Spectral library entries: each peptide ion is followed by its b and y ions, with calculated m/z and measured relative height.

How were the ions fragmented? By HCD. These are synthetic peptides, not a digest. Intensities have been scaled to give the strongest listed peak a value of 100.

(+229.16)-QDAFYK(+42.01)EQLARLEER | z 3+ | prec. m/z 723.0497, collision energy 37
120.081|11 [F immonium],
175.119|68 [y1],
304.162|100 [y2],
351.698|4 [y5 2+],
358.229|18 [b1],
433.204|5 [y3],
473.256|46 [b2],
507.788|24 [y8 2+],
512.769|7 [b6 2+],
544.293|32 [b3],
546.288|13 [y4],
577.290|7 [b7 2+],
657.362|3 [y10 2+],
691.361|45 [b4],
738.894|8 [y11 2+],
773.426|4 [y6],
811.430|11 [b11 2+],
812.428|9 [y12 2+],
847.947|48 [y13 2+],
854.425|33 [b5],
867.972|8 [b12 2+],
905.460|22 [y14 2+],
932.494|46 [b13 2+],
997.015|27 [b14 2+],
1024.530|12 [b6],
1153.573|16 [b7]

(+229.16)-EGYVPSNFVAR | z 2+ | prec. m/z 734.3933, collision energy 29
175.119|34 [y1],
359.213|36 [b1],
416.234|22 [b2],
579.298|38 [b3],
678.366|100 [b4],
790.421|76 [y7],
889.489|22 [y8],
976.494|17 [b7],
1052.552|8 [y9],
1109.574|60 [y10],
1123.562|22 [b8],
1222.631|8 [b9],
1293.668|28 [b10]

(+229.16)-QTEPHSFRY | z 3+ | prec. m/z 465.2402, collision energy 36
120.081|2 [F immonium],
182.081|3 [y1],
338.182|2 [y2],
355.174|26 [y5 2+],
358.229|38 [b1],
403.701|10 [y6 2+],
411.719|3 [b5 2+],
455.235|1 [b6 2+],
459.276|59 [b2],
468.222|2 [y7 2+],
485.251|12 [y3],
572.283|98 [y4],
588.319|100 [b3],
685.372|12 [b4],
709.342|41 [y5],
806.394|25 [y6],
935.437|1 [y7],
1036.485|3 [y8]

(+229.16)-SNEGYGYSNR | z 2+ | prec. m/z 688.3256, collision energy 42
175.119|100 [y1],
289.162|17 [y2],
317.202|40 [b1],
376.194|13 [y3],
431.245|33 [b2],
539.257|8 [y4],
560.288|41 [b3],
596.279|22 [y5],
617.309|81 [b4],
759.342|9 [y6],
780.373|41 [b5],
816.363|64 [y7],
837.394|91 [b6],
945.406|10 [y8],
1000.457|21 [b7],
1059.449|15 [y9],
1087.489|7 [b8]

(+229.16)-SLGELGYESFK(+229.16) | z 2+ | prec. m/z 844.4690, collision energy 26
317.202|55 [b1],
376.276|100 [y1],
430.286|51 [b2],
487.308|25 [b3],
523.344|26 [y2],
610.376|73 [y3],
616.350|99 [b4],
729.434|80 [b5],
739.419|35 [y4],
786.456|29 [b6],
902.482|28 [y5],
949.519|29 [b7],
959.504|97 [y6],
1072.588|64 [y7],
1078.562|57 [b8],
1165.594|16 [b9],
1201.630|15 [y8],
1258.652|62 [y9],
1312.662|19 [b10],
1371.736|29 [y10]

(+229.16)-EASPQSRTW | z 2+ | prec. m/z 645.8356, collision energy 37
205.097|16 [y1],
306.145|21 [y2],
359.213|43 [b1],
430.250|31 [b2],
462.246|4 [y3],
493.267|42 [b7 2+],
517.282|100 [b3],
543.791|12 [b8 2+],
549.278|8 [y4],
614.335|3 [b4],
677.337|2 [y5],
742.393|43 [b5],
774.389|28 [y6],
829.425|18 [b6],
861.421|21 [y7],
932.458|46 [y8]